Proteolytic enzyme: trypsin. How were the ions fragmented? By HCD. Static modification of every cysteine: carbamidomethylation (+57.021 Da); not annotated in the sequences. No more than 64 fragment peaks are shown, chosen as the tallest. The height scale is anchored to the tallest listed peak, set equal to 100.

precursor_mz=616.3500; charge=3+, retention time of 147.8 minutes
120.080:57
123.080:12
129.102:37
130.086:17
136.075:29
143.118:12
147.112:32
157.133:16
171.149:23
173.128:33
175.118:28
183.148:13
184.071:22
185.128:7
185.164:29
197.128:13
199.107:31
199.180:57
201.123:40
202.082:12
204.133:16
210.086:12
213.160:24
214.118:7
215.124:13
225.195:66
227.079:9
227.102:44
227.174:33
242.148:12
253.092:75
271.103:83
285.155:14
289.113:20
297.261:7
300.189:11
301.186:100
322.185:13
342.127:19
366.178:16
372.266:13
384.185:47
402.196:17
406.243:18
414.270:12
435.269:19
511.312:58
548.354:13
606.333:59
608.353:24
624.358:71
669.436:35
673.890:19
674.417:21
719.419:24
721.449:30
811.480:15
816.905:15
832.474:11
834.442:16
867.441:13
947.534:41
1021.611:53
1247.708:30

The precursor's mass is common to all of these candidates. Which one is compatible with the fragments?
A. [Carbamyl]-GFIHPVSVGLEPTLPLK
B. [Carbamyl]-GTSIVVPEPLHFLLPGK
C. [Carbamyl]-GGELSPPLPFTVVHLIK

B, peptide [Carbamyl]-GTSIVVPEPLHFLLPGK. Matches among the b and y ions: 1 for A, 15 for B and 1 for C.

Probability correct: 0.99
Assigned peaks: imm. F = 120.080, y1-H2O = 129.102, y1-NH3 = 130.086, y1 = 147.112, SI-CO internal = 173.128, b2-H2O = 184.071, IV-CO internal = 185.164, VP internal = 197.128, PE-CO internal = 199.107, LL-CO internal = 199.180, SI internal = 201.123, b2 = 202.082, y2 = 204.133, IV internal = 213.160, PE internal = 227.102, LL internal = 227.174, b3-H2O = 271.103, b3 = 289.113, SIV internal = 300.189, y3 = 301.186, b4-H2O = 384.185, b4 = 402.196, y7²⁺ = 406.243, y4 = 414.270, y9²⁺ = 511.312, PLHFL internal = 608.353, y11²⁺ = 624.358, y12²⁺ = 673.890, y6 = 674.417, y7 = 811.480, y9 = 1021.611, y11 = 1247.708